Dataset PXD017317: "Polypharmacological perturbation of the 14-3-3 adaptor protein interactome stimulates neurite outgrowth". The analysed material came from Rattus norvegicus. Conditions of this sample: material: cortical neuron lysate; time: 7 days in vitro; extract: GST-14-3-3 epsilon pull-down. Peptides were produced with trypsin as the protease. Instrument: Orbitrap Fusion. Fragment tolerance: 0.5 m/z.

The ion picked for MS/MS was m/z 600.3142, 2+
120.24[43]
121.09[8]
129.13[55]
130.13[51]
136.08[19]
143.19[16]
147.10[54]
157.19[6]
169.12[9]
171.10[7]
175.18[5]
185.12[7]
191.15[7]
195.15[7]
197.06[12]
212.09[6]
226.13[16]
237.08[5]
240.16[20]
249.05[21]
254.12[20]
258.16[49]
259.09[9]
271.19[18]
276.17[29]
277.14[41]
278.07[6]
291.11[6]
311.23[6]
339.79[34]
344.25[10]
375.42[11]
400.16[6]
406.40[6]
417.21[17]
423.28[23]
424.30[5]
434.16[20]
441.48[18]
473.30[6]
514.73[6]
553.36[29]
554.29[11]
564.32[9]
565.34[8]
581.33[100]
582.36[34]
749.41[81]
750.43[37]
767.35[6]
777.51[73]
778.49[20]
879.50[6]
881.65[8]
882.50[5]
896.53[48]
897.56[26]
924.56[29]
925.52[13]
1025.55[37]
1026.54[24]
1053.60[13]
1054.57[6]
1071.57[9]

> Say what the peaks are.
147.10 → y1
276.17 → y2
423.28 → y3
271.19 → b2
434.16 → b3
581.33 → b4
339.79 → b5++
777.51 → b6
924.56 → b7
1053.60 → b8
129.13 → y1-H2O
254.12 → b2-NH3
417.21 → b3-NH3
564.32 → b4-NH3
553.36 → a4
120.24 → Imm-F
136.08 → Imm-Y
424.30 → y3 13C
582.36 → b4 13C
778.49 → b6 13C
925.52 → b7 13C
1054.57 → b8 13C

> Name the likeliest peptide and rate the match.
NRYFPVFEK (prob. 99%)

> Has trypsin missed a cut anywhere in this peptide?
1 skipped, after R2.

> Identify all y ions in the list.
y1, y2 and y3.

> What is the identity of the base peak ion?
m/z 581.33 is due to b4, that is, the first 4 residues (NRYF), charge 1+.

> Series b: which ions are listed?
b2, b3, b4, b5, b6, b7 and b8.